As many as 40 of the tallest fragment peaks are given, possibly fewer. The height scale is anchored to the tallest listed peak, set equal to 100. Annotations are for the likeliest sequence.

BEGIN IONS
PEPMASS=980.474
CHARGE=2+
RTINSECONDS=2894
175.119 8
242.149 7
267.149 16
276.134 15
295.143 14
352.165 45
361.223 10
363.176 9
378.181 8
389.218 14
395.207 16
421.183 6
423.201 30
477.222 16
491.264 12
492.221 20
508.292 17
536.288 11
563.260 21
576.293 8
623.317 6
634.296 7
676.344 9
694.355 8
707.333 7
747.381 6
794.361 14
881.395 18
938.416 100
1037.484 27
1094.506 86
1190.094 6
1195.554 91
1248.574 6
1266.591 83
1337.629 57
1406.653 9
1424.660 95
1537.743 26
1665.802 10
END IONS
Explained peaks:
175.119	y1+
242.149	GAL internal
267.149	a2+
276.134	FGA internal
295.143	b2+
352.165	b3+
363.176	y3+
389.218	FGAL internal
395.207	a4+
423.201	b4+
477.222	y4+
508.292	a5+
536.288	b5+
576.293	y5+
623.317	b6+
676.344	b7-H2O+
694.355	b7+
707.333	y6+
747.381	b8-H2O+
794.361	y7+
881.395	y8+
938.416	y9+
1037.484	y10+
1094.506	y11+
1195.554	y12+
1248.574	y13-H2O+
1266.591	y13+
1337.629	y14+
1406.653	y15-H2O+
1424.660	y15+
1537.743	y16+
1665.802	y18+
Best match: FFGALSAATGVGSSMVNGMR
Certainty: 99%
Could also be: none close
Chemical formula: C84H134N24O26S2 | Calculated monoisotopic mass: 1958.9343 Da | Matched intensity: 91% | Bond coverage: 17 of 19 | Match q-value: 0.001 | Organism: Nezara viridula | Observed mass: 1958.933 Da | Termini: one end was not made by the enzyme | Order not shown by the fragments: G18-M19

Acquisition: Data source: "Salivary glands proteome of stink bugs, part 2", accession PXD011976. Taxon: Nezara viridula. Salivary gland proteomes of two phytophagous stink bugs, the invasive brown marmorated stink bug and the native southern green stink bug, were characterised by LC-MS/MS to compare salivary protein functions relevant to plant-insect interactions. This part of the dataset holds the southern green stink bug sample. Sample details: material: salivary glands; sex and stage: mature female; extract: soluble protein extract, trypsin digest. The enzyme used for digestion was trypsin. Note that the instrument was Q Exactive Plus.